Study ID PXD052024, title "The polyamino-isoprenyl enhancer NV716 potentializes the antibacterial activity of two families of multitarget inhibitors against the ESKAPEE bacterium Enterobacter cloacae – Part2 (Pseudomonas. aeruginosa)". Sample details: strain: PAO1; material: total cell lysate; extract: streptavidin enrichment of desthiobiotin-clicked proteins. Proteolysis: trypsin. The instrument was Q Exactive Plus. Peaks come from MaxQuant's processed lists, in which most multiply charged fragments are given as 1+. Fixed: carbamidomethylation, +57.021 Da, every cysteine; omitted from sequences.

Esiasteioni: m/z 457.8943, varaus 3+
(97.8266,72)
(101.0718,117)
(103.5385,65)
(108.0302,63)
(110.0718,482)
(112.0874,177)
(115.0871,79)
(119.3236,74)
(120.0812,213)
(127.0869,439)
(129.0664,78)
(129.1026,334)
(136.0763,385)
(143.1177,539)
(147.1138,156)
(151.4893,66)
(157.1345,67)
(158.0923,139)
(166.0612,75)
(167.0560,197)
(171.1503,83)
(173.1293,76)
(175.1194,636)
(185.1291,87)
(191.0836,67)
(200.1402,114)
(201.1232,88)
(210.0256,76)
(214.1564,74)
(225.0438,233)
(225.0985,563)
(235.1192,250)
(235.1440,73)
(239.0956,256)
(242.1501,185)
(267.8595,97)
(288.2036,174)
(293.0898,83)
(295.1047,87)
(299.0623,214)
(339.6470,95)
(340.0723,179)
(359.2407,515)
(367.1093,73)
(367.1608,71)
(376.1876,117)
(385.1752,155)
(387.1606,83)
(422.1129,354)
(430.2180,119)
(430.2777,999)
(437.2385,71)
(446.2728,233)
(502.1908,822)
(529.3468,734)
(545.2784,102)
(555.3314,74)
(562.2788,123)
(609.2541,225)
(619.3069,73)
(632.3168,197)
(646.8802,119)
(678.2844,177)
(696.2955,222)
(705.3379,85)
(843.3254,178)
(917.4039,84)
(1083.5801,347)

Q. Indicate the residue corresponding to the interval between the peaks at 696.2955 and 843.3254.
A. The residue mass of methionine (M) with oxidation is 147.0354, which matches the gap of 147.0299.

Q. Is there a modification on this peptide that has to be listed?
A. Yes, list oxidation on M8.

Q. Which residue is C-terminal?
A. Arginine, symbol R.

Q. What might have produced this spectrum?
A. SHPGTESM[+15.9949]VAALR, probability 0.99

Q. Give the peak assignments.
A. 110.0718 (H immonium), 112.0874 (R-NH3 immonium), 158.0923 (y1-NH3), 175.1194 (y1), 225.0985 (b2), 242.1501 (int(VAA)), 288.2036 (y2), 339.6470 (b7-H2O^2), 359.2407 (y3), 385.1752 (int(PGTE)), 430.2777 (y4), 529.3468 (y5), 678.2844 (b7-H2O), 696.2955 (b7), 843.3254 (b8), 1083.5801 (y11-CH4SO)